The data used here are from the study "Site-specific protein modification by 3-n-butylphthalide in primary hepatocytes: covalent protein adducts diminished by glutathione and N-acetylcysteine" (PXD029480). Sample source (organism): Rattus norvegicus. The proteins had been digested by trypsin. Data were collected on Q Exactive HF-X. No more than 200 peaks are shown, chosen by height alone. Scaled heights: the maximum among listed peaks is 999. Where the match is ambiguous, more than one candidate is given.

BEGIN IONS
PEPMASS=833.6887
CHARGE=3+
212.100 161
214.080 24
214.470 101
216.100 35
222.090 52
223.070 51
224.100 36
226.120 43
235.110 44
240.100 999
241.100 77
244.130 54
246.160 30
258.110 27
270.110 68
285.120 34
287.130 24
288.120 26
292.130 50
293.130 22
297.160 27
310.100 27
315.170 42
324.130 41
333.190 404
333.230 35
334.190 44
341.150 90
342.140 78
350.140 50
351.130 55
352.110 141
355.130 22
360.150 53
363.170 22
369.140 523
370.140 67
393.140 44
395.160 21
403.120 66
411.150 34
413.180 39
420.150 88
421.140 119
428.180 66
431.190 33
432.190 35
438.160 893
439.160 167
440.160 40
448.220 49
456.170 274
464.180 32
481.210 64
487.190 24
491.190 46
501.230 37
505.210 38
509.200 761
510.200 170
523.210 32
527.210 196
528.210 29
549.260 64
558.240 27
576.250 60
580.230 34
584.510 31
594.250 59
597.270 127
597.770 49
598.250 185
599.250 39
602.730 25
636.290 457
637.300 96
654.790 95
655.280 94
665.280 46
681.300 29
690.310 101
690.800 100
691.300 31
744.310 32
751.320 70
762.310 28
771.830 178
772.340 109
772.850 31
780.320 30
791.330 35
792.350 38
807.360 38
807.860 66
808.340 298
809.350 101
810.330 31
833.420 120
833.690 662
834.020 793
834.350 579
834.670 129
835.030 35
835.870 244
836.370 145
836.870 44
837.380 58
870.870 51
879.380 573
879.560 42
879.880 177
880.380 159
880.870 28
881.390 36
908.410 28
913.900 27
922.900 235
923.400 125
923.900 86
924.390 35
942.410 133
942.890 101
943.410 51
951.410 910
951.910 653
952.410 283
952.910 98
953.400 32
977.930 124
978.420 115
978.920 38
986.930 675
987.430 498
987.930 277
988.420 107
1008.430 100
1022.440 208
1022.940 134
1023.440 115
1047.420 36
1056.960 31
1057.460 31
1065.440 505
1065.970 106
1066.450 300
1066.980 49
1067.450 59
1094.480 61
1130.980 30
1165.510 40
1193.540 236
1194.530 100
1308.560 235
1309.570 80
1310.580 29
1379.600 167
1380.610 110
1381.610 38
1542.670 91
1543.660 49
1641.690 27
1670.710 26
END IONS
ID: (-17.03)-QQESAAGSSGAYADKGEAGDSTDSAR, probability 99%
Modified residues: cyclisation to pyroglutamate on the N-terminus; Mass error: +0.5 ppm; Explained intensity: 83%; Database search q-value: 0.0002; Protein match: Epiplakin 1 (Eppk1, A0A8I6AHY5); Precursor neutral mass: 2498.044 Da; Order not fixed by the main ion series: Q1-Q2, A25-R26
Peak identities: 240.100 (b2), 951.410 (y20++), 438.160 (b4-H2O), 834.020 (precursor+++ 13C), 509.200 (b5-H2O), 986.930 (y21++), 833.690 (precursor+++), 951.910 (y20++ 13C), 834.350 (precursor+++ 13C2), 879.380 (y9), 369.140 (b3), 1065.440 (y11), 987.430 (y21++ 13C), 636.290 (y6), 333.190 (y3), 1066.450 (y11 13C), 808.340 (y8), 952.410 (y20++ 13C2), 987.930 (y21++ 13C2), 456.170 (b4), 835.870 (y17++), 1193.540 (y12), 1308.560 (y13), 922.900 (y19++), 1022.440 (y22++), 527.210 (b5), 598.250 (b6), 771.830 (y15++), 510.200 (b5-H2O 13C), 439.160 (b4-H2O 13C), 1379.600 (y14), 212.100 (a2), 880.380 (y9 13C), 836.370 (y17++ 13C), 352.110 (b3-NH3), 1022.940 (y22++ 13C), 942.410 (y20-H2O++), 597.270 (y12++), 923.400 (y19++ 13C), 977.930 (y21-H2O++), 1023.440 (y22++ 13C2), 1380.610 (y14 13C), 1065.970 (y23++), 809.350 (y8 13C), 942.890 (y20-NH3++), 690.310 (y14++), 1008.430 (y10), 952.910 (y20++ 13C3), 654.790 (y13++), 655.280 (b7), 1542.670 (y15), 341.150 (a3), 923.900 (y19++ 13C2), 1309.570 (y13 13C), 751.320 (y7), 270.110 (ESA-H2O internal), 370.140 (b3 13C), 807.860 (y16++ 13C), 428.180 (a4), 549.260 (y5), 1067.450 (y11 13C2), 351.130 (b3-H2O), 244.130 (DK internal), 222.090 (b2-H2O), 870.870 (y18-NH3++), 223.070 (b2-NH3), 292.130 (GAY internal), 448.220 (y4), 597.770 (y12++ 13C), 334.190 (y3 13C), 235.110 (AY internal), 836.870 (y17++ 13C2), 440.160 (b4-H2O 13C2), 599.250 (b6 13C), 807.360 (y16++), 1381.610 (y14 13C2), 1047.420 (y11-H2O), 881.390 (y9 13C2), 216.100 (y4-NH3++), 791.330 (y8-NH3), 580.230 (b6-H2O), 431.190 (y4-NH3), 1057.460 (y23-H2O++ 13C), 1056.960 (y23-H2O++), 246.160 (y2), 528.210 (b5 13C), 1310.580 (y13 13C2), 681.300 (y14-H2O++), 913.900 (y19-H2O++), 258.110 (QE internal), 1670.710 (y17), 288.120 (ESA internal)